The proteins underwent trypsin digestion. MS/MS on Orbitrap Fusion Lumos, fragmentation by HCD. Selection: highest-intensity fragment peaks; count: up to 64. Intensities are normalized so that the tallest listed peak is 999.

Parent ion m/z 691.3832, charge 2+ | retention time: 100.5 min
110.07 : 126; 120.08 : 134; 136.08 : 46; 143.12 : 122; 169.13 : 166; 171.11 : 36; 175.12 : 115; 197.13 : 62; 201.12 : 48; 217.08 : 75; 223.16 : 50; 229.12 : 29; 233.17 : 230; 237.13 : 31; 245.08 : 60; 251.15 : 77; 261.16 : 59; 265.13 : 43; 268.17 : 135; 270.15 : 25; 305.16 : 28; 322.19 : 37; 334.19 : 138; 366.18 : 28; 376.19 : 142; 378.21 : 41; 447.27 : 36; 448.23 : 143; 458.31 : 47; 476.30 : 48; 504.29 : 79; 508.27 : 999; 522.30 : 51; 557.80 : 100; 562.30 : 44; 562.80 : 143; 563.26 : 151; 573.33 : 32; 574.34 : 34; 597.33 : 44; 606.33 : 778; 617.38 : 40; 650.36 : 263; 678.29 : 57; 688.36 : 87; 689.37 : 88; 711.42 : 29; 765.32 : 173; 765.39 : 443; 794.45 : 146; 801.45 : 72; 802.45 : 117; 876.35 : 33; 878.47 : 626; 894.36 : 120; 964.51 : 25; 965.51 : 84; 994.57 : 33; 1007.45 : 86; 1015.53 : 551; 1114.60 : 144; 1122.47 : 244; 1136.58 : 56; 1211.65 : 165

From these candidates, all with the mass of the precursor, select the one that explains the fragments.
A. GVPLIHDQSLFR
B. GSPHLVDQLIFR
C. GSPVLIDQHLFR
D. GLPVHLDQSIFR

D, that is, GLPVHLDQSIFR.

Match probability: 99%
Ion assignments: 110.07 is immonium H | 120.08 is immonium F | 143.12 is a2 | 169.13 is internal PV-CO | 171.11 is b2 | 175.12 is y1 | 197.13 is internal PV | 201.12 is internal SI | 223.16 is internal HL-CO | 229.12 is internal LD | 233.17 is internal IF-CO | 237.13 is internal VH | 251.15 is internal HL | 261.16 is internal IF | 268.17 is b3 | 305.16 is y2-NH3 | 322.19 is y2 | 334.19 is internal PVH | 366.18 is internal HLD | 447.27 is internal LPVH | 476.30 is a5 | 504.29 is b5 | 508.27 is y8++ | 522.30 is y4 | 557.80 is y9++ | 562.30 is internal PVHLD | 597.33 is y10-H2O++ | 606.33 is y10++ | 617.38 is b6 | 650.36 is y5 | 765.39 is y6 | 878.47 is y7 | 1015.53 is y8 | 1114.60 is y9 | 1211.65 is y10